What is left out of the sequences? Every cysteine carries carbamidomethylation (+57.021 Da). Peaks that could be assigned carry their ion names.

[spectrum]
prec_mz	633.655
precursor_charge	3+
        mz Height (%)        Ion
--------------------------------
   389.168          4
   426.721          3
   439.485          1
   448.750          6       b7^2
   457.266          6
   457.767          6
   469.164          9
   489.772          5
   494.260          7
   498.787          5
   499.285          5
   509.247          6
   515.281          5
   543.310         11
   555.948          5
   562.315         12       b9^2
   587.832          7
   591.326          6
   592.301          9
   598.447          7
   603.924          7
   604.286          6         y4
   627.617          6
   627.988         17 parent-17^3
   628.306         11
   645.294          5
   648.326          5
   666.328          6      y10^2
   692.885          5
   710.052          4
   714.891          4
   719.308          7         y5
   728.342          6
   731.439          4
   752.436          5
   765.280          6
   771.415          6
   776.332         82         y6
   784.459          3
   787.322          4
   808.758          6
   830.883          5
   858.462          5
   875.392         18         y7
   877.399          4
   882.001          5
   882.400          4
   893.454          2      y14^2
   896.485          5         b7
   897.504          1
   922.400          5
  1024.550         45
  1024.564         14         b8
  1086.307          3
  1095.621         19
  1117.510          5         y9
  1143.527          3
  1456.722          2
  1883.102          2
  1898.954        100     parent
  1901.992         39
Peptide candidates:
1) ILHGFK[hydroxyisobutyryl]NQVGDENWR (0.90)
Mods: hydroxyisobutyrylation on K6; Formula: C85H127N25O25; Monoisotopic mass: 1897.9435 Da; Bonds covered: 8 of 14; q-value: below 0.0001; Taxon: Mus musculus

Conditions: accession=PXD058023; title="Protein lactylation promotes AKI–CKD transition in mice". organism=Mus musculus. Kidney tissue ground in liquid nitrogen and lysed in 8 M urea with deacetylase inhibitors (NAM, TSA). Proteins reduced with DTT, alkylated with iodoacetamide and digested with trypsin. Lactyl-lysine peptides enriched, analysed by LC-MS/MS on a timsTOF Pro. Experimental condition: material: kidney. Protease used: trypsin. MS/MS acquired on timsTOF Pro. Note that fragments of known charge are reported as if singly charged.